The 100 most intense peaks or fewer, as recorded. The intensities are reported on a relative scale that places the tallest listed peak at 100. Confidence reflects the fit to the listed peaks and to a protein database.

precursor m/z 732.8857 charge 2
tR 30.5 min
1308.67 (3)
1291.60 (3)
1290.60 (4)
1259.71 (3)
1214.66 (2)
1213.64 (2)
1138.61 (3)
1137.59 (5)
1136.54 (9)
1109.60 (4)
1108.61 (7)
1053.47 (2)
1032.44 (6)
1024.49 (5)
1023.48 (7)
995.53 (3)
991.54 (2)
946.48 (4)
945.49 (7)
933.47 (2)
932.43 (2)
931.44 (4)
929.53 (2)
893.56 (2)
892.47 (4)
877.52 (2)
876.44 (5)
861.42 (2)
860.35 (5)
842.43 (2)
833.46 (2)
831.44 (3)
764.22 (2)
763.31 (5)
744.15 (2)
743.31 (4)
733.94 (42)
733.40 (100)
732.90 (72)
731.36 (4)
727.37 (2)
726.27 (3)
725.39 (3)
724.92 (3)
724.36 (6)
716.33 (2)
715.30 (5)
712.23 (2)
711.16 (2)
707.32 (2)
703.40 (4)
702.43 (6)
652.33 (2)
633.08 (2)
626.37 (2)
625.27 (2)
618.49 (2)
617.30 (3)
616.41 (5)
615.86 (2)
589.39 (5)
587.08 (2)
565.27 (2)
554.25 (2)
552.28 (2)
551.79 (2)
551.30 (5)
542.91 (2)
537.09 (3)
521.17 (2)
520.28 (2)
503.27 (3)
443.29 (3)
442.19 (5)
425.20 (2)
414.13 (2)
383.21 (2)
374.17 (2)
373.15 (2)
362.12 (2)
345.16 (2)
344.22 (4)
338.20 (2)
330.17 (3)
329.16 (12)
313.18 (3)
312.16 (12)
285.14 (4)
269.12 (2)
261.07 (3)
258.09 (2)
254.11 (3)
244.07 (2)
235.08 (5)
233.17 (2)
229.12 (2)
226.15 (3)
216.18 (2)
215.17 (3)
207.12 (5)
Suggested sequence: AYERNELFLPGR, probability 99%
Modifications: none | Chemical formula: C66H101N19O19 | Calculated mass: 1463.7521 Da | Precursor mass error: +3.2 ppm | Cleavages seen: 9 of 11 | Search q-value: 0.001 | From protein: Protein Red (IK, Q13123) | Protein positions: 225-236 | Residues whose order the peaks leave open: A1-Y2, P10-G11
Fragment matches: 329.16 y3; 1136.54 b9; 1023.48 b8; 945.49 y8; 702.43 y6; 207.12 a2; 235.08 b2; 589.39 y5; 442.19 y4; 551.30 y9++; 1137.59 b9 13C; 876.44 b7; 1024.49 b8 13C; 763.31 b6; 1290.60 b11; 946.48 y8 13C; 703.40 y6 13C; 831.44 y7; 1291.60 b11 13C; 503.27 b4-NH3; 615.86 y10++; 877.52 b7 13C; 425.20 y4-NH3; 764.22 b6 13C; 1213.64 y10-NH3; 520.28 b4

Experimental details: Taxonomy: Homo sapiens. The sample: strain: HEK293A; material: cells; genotype: co-transfected NTD-RRP1B and CTD-PP1g split TurboID; treatment: biotin labeling; time: 4 h biotin labeling; extract: streptavidin affinity purification, on-bead digestion. The sample was digested using trypsin. The peptide ions were fragmented by HCD; the mass spectrometer was LTQ Orbitrap. The fragment scans are low resolution (about ±0.5 m/z).